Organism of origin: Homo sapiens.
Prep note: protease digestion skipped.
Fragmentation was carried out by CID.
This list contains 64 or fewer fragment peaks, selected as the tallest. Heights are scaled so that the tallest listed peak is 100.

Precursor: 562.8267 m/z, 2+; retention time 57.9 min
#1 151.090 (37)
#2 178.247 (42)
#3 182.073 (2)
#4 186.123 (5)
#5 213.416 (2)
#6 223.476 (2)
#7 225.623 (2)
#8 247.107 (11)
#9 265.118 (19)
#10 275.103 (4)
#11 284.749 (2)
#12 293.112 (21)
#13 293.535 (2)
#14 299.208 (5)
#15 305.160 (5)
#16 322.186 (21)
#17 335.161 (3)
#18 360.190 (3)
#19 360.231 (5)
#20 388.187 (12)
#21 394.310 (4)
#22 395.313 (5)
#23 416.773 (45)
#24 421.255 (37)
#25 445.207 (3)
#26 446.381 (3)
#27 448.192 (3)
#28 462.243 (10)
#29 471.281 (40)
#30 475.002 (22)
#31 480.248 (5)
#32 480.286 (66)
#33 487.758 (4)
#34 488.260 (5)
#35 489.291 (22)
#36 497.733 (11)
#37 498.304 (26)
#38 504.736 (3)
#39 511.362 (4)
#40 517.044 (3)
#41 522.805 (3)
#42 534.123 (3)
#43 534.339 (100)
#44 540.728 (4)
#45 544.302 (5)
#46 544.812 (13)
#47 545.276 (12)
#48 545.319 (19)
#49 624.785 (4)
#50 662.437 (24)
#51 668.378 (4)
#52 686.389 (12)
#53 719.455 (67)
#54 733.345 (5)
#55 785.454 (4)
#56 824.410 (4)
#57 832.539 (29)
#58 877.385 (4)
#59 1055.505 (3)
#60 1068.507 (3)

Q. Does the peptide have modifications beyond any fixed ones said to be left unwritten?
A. Modifications to report: none.

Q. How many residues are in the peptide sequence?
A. Residues: 9.

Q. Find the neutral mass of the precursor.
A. 1123.639 Da, found by subtracting 1.00728 from the m/z and multiplying the difference by 2.

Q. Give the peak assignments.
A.
int(GK) 186.123
a2 265.118
b2-H2O 275.103
b2 293.112
int(LGK) 299.208
y2-NH3 305.160
y2 322.186
y6++ 360.231
b3-H2O 388.187
y7++ 416.773
y3 421.255
b4-H2O 445.207
b8-H2O++ 471.281
b8++ 480.286
y8++ 498.304
y4 534.339
y5 662.437
b6-H2O 686.389
y6 719.455
b7-H2O 785.454
y7 832.539

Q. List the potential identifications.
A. EYLGKLVRF
Estimated probability: 0.99

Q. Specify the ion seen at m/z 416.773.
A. The peak at m/z 416.773 belongs to y7++, i.e. the last 7 residues (LGKLVRF), charge 2+.